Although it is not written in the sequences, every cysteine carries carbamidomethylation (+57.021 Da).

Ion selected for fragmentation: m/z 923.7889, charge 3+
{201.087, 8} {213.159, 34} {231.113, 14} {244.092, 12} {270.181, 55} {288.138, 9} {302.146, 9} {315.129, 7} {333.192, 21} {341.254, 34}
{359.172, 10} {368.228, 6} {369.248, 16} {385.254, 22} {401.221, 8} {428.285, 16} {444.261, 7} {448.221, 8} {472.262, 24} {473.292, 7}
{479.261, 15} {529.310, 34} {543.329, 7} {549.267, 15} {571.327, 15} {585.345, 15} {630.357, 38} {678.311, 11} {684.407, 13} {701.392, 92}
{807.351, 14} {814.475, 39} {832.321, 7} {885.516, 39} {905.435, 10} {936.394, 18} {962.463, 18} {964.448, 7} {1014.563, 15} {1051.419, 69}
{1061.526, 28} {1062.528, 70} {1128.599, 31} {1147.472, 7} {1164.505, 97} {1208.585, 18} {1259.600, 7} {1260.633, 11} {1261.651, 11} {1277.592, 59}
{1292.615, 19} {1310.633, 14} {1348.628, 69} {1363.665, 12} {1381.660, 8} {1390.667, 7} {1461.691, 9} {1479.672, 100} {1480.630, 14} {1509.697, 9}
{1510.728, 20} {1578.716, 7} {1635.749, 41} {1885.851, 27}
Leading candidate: no peptide assigned

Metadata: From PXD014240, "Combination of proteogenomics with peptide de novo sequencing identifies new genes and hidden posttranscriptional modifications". Source species: Sordaria macrospora. The proteins underwent trypsin digestion.